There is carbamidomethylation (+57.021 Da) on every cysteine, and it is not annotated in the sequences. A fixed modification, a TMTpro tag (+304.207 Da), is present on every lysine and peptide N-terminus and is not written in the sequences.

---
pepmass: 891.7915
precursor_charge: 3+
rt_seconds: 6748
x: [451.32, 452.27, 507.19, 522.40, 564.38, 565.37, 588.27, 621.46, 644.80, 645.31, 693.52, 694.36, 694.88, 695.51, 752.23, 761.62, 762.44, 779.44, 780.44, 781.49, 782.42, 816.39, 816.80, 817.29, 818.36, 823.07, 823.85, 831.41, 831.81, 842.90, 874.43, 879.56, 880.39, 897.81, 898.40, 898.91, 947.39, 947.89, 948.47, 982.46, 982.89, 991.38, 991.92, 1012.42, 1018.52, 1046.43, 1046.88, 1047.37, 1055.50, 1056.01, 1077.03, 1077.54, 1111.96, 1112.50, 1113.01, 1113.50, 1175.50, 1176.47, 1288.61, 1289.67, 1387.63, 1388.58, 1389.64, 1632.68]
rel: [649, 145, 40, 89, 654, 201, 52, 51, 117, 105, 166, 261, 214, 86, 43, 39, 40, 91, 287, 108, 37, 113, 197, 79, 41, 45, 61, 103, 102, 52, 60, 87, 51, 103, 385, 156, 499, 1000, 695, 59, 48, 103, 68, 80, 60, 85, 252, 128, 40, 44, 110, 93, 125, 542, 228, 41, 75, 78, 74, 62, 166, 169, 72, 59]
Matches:
1. GVCDFEYLVDEYVSELK (confident, 99%)
PTMs: only the fixed ones | Molecular formula: C109[13C]14H187N21[15N]4O38S | Theoretical neutral mass: 2672.3541 Da | Protein match: Hydrolase, putative (KY5_6755c, A0A291QJZ1) | Protein positions: 168-184 | Taxon: Streptomyces formicae | Observed mass: 2672.353 Da | Order not fixed by the main ion series: G1-C3, D4-E6, D10-E11
Interpreted peaks: 947.89 [b_13²⁺], 564.38 [y_2], 451.32 [y_1], 1112.50 [b_16²⁺], 898.40 [b_12²⁺], 780.44 [y_4], 694.36 [b_9²⁺], 565.37 [y_2+i], 816.80 [b_11²⁺], 1388.58 [b_9+i], 693.52 [y_3 or y_9²⁺], 1387.63 [b_9], 452.27 [y_1+i], 644.80 [b_8²⁺], 781.49 [y_4+i], 831.41 [y_11²⁺], 991.38 [b_14²⁺], 879.56 [y_5], 1046.43 [b_15-H2O²⁺], 1012.42 [b_6], 1175.50 [b_7], 1288.61 [b_8], 1289.67 [b_8+i], 588.27 [b_7²⁺], 621.46 [b_3], 880.39 [y_5+i], 1055.50 [b_15²⁺], 762.44 [y_4-H2O]

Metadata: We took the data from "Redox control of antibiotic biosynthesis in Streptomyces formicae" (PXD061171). The sample comes from Streptomyces formicae. The sample: material: whole-cell biomass; medium: SFM agar; time: 5 days growth. Protease used: trypsin. Acquired on Orbitrap Eclipse with CID. Fragment tolerance: 0.5 m/z.